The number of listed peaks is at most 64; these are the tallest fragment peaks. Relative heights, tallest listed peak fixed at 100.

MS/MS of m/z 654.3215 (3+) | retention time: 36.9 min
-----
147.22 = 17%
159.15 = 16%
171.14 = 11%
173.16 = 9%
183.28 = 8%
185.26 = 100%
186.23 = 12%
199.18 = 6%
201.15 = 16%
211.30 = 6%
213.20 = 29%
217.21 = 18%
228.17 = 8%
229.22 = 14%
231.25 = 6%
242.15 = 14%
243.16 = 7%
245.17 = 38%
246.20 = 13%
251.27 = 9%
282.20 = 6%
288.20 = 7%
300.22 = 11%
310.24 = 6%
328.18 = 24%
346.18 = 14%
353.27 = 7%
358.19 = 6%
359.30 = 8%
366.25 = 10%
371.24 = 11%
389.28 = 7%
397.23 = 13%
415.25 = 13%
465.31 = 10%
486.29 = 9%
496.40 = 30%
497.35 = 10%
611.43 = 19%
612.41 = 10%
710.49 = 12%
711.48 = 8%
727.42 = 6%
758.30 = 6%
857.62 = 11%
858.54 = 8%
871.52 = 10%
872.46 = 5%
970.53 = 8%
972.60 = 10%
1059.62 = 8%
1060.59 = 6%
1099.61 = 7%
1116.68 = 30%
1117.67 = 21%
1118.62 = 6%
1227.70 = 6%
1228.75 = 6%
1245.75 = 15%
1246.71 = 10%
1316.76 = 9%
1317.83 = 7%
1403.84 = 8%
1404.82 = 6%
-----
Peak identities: {"147.22": "y1", "359.30": "y3", "496.40": "y4", "611.43": "y5", "710.49": "y6", "857.62": "y7", "972.60": "y8", "1059.62": "y9", "1116.68": "y10", "1245.75": "y11", "1316.76": "y12", "1403.84": "y13", "213.20": "b2", "328.18": "b3", "228.17": "y2-H2O", "1099.61": "y10-NH3", "1227.70": "y11-H2O", "310.24": "b3-H2O", "486.29": "b10-H2O++", "185.26": "a2", "300.22": "a3", "229.22": "y2-NH3 or b4++", "497.35": "y4 iso1", "612.41": "y5 iso1", "1060.59": "y9 iso1", "1117.67": "y10 iso1", "1228.75": "y11-H2O iso1", "1246.71": "y11 iso1", "1317.83": "y12 iso1", "1404.82": "y13 iso1"}
Leading candidate: VLDETSAEGSDFVDHLVK
Probability correct: 99%
Chemical formula: C85H133N21O32
Theoretical neutral mass: 1959.9426 Da
Precursor error: +0.1 ppm
Share of listed intensity explained: 57%
Bond coverage: 14 of 17
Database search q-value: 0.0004
Source protein: Apolipophorins (LOC408961, A0A7M7SQ18)
Position in protein: 2464-2481
Neutral mass: 1959.943 Da
Cleavage: one end was not made by the enzyme
Order taken from the database: V1-L2, E4-T5, L16-V17

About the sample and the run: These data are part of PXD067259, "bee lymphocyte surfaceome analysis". Derived from Apis mellifera. Sample details: material: hemocytes; extract: cell-surface tryptic shaving peptides. Digestion of the proteins employed trypsin. MS instrument: Orbitrap Exploris 240 | fragmentation: HCD. The fragment scans are low resolution (about ±0.5 m/z).